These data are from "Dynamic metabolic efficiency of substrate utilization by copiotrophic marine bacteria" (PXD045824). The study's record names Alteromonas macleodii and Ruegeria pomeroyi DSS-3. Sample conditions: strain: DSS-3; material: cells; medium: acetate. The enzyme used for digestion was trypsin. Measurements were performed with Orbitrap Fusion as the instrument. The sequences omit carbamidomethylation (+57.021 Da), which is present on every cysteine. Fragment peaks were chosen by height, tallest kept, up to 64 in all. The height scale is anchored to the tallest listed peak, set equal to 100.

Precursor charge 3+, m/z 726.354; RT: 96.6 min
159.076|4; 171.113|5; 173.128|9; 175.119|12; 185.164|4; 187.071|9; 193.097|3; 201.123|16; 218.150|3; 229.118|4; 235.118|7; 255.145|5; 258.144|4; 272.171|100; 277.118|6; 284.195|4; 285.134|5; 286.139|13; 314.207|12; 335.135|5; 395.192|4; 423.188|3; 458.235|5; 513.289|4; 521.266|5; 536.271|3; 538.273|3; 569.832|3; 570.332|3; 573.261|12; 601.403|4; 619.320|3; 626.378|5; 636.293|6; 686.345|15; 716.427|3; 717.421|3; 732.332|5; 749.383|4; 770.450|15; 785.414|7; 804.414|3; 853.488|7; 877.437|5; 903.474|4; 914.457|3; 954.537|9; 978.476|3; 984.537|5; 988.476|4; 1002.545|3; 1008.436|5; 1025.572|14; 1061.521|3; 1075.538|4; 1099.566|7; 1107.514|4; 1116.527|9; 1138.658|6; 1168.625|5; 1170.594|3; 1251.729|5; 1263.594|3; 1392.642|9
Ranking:
1. GEVVPHPDGVEFEVIDADPR | almost certain, 99%
Chemical formula: C96H145N25O33 | Matched intensity: 54% | Protein's organism: Ruegeria pomeroyi | Precursor neutral mass: 2176.040 Da
Marked peaks:
- 159.076: a2
- 175.119: y1
- 187.071: b2
- 201.123: int(EV-CO)
- 229.118: int(EV)
- 235.118: int(PH)
- 255.145: y2-NH3
- 258.144: a3
- 272.171: y2
- 277.118: int(EF)
- 286.139: b3
- 458.235: y4
- 573.261: y5
- 619.320: b6
- 686.345: y6
- 785.414: y7
- 914.457: y8
- 1061.521: y9
- 1116.527: b11
- 1263.594: b12
- 1392.642: b13